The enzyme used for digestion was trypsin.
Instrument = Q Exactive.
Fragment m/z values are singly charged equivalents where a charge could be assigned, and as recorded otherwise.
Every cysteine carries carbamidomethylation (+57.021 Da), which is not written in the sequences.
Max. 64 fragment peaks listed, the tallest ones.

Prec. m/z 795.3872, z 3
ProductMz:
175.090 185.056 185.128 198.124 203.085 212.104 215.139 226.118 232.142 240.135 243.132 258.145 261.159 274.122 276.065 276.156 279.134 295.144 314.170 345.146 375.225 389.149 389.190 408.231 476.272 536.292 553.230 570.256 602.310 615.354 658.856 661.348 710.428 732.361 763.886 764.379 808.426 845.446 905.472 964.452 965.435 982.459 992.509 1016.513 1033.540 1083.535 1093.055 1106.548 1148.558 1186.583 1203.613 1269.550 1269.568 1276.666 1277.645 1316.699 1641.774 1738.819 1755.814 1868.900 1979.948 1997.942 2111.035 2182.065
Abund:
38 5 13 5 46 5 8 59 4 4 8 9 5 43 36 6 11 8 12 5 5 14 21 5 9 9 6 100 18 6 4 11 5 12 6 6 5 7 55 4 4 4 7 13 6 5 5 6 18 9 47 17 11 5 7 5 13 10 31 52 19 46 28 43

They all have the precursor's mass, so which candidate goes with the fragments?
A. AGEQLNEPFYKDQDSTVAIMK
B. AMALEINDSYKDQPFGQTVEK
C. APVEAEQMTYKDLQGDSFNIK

AMALEINDSYKDQPFGQTVEK, listed as B. b and y ions with a match: 1 for A, 18 for B and 1 for C.

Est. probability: 99%
Fragment matches: [(226.118, "internal QP"), (905.472, "y(8)"), (1868.900, "y(16)"), (1997.942, "y(17)"), (203.085, "b(2)"), (2182.065, "y(19)"), (274.122, "b(3)"), (175.090, "a(2)"), (1755.814, "y(15)"), (2111.035, "y(18)"), (1979.948, "y(17)-H2O"), (1148.558, "y(10)"), (185.128, "internal AL"), (1641.774, "y(14)"), (1016.513, "y(9)-NH3"), (314.170, "internal ALE"), (661.348, "y(6)"), (258.145, "y(2)-H2O"), (476.272, "y(4)"), (243.132, "internal LE"), (215.139, "internal LE-CO"), (276.156, "y(2)"), (1033.540, "y(9)"), (763.886, "y(13)++"), (1276.666, "y(11)"), (375.225, "y(3)"), (808.426, "y(7)"), (198.124, "internal QP-CO")]